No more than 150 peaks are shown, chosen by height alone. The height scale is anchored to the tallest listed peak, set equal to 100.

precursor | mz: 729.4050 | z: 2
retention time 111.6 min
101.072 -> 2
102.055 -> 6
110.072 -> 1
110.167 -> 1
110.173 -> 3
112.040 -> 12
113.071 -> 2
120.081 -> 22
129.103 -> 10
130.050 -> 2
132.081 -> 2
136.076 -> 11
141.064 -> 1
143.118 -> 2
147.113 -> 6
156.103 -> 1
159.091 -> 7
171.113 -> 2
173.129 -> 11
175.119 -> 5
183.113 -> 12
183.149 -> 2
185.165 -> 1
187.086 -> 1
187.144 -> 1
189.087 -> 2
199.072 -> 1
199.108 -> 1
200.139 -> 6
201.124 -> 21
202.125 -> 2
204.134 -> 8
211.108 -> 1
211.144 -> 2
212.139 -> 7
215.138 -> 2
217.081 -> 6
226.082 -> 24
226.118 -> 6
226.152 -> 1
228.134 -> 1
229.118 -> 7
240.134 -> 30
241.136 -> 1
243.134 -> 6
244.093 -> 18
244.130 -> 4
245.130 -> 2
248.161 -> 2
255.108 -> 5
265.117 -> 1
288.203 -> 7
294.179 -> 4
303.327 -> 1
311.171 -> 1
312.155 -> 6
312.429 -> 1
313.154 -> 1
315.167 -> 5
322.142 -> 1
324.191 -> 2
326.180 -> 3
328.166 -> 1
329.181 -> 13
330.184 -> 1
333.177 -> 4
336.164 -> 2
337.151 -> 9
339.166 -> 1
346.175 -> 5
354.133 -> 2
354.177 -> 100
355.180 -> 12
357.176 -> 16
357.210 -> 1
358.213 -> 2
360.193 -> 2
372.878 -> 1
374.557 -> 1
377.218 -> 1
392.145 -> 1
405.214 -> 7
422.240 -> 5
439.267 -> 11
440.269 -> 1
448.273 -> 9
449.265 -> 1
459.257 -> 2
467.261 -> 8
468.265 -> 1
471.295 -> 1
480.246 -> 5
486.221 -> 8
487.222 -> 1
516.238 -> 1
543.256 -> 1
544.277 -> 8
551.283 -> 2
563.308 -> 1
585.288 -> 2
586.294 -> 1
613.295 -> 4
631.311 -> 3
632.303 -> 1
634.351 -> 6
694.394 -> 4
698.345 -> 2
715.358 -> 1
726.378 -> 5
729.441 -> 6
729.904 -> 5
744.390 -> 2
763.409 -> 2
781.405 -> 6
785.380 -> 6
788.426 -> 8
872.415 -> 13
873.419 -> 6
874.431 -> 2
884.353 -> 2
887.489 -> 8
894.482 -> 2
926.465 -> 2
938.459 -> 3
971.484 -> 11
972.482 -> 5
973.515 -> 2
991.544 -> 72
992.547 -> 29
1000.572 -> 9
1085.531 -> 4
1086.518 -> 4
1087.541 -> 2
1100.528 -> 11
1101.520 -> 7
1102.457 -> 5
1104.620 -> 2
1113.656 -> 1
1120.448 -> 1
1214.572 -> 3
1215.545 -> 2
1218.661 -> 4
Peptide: (+26.02)-VNNIPIFADSITK, 85% or anything else, 15%
Calculated mass: 1456.7926 Da | Share of listed intensity explained: 44% | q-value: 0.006 | Precursor neutral mass: 1456.795 Da
Assignments: y1 (147.113) | y2 (248.161) | y4 (448.273) | y5 (563.308) | y6 (634.351) | y7 (781.405) | y8 (894.482) | y9 (991.544) | y10 (1104.620) | y11 (1218.661) | b2 (240.134) | b3 (354.177) | b4 (467.261) | y1-H2O (129.103) | y7-H2O (763.409) | y9-H2O (973.515) | b3-H2O (336.164) | b3-NH3 (337.151) | a2 (212.139) | a3 (326.180) | a4 (439.267) | int PIF (358.213) | int IPIF (471.295) | int PIFAD (544.277) | int PIFADS (631.311) | Imm-F (120.081) | b2 isotope (241.136) | b3 isotope (355.180) | a4 isotope (440.269) | b4 isotope (468.265) | y9 isotope (992.547)

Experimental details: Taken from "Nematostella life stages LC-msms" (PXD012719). Organism: Nematostella vectensis. Protease used: trypsin. These are HCD spectra acquired on Q Exactive.